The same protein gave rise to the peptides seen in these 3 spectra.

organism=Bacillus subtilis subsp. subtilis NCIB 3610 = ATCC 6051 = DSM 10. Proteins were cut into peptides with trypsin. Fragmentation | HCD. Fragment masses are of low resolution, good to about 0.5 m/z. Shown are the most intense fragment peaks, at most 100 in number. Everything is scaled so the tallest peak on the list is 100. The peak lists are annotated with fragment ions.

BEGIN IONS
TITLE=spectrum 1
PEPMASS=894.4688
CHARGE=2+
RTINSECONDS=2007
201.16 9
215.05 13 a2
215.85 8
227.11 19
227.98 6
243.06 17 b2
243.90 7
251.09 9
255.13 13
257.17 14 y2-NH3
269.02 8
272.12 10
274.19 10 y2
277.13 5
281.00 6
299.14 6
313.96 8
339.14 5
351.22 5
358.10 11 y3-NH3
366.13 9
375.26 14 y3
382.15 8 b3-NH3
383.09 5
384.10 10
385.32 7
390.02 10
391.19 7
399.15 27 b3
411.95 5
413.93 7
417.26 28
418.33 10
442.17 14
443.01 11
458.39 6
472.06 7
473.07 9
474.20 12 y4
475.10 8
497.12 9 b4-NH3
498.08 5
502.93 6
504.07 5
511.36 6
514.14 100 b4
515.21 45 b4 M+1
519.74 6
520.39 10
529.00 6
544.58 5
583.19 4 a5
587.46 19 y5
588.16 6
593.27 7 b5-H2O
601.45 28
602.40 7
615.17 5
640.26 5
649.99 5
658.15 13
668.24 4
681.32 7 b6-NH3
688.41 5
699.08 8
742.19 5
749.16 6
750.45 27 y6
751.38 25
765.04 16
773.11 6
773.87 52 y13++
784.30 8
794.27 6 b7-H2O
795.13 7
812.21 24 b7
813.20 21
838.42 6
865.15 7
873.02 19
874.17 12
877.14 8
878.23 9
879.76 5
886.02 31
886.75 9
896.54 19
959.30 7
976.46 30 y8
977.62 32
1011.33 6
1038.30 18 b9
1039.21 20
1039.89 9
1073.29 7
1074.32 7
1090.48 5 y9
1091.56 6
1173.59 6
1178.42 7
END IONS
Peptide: IERDPSNPEYIVTVR, probability 0.99

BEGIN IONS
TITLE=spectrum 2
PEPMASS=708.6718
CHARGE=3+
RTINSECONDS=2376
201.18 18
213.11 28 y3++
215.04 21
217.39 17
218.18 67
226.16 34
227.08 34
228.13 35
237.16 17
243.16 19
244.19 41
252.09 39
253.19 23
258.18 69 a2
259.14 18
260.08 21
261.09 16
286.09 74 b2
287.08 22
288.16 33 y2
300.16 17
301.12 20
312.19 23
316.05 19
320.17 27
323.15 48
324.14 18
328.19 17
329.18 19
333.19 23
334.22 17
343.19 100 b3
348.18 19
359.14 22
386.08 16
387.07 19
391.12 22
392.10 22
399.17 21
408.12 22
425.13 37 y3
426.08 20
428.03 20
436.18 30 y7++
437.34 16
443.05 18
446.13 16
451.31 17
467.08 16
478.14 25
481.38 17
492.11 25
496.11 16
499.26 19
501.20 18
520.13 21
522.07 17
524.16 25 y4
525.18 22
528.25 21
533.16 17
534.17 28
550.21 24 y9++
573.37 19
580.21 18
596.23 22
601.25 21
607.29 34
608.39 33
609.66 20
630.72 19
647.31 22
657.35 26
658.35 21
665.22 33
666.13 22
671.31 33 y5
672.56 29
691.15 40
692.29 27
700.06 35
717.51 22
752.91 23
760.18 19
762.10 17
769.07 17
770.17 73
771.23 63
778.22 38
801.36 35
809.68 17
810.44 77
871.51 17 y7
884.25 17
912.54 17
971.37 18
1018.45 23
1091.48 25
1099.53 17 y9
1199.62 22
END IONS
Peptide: VWGYPSYGDNNTVM(ox)VHIR, probability 0.99

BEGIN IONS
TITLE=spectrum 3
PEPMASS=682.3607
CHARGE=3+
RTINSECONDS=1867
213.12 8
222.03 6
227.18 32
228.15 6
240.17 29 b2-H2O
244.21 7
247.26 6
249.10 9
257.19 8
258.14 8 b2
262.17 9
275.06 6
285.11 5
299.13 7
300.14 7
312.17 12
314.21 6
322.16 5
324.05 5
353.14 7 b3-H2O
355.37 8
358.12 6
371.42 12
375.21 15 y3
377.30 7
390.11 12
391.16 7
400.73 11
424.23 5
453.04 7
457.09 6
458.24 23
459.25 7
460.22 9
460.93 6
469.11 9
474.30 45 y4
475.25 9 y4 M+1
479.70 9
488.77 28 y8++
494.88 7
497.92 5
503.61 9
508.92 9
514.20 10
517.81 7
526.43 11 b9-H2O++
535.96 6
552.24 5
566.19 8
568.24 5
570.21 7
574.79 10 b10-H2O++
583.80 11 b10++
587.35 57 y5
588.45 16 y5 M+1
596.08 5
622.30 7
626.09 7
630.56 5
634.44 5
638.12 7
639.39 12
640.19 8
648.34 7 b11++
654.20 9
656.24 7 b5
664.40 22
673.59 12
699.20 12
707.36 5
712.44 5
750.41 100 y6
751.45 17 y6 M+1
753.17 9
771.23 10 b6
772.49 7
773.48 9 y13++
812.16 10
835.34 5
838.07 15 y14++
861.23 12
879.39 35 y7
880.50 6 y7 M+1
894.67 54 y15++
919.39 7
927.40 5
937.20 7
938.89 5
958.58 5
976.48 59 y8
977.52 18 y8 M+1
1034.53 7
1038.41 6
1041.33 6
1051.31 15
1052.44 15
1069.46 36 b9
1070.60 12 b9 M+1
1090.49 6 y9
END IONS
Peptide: EKIERDPSNPEYIVTVR, probability 0.99

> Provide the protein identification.
Transcriptional regulatory protein YvrH (yvrH, P94504).

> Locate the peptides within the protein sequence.
VWGYPSYGDNNTVMVHIR (185-202), EKIERDPSNPEYIVTVR (206-222), IERDPSNPEYIVTVR (208-222).

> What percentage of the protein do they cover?
Of 237 residues, they cover 35 (15%).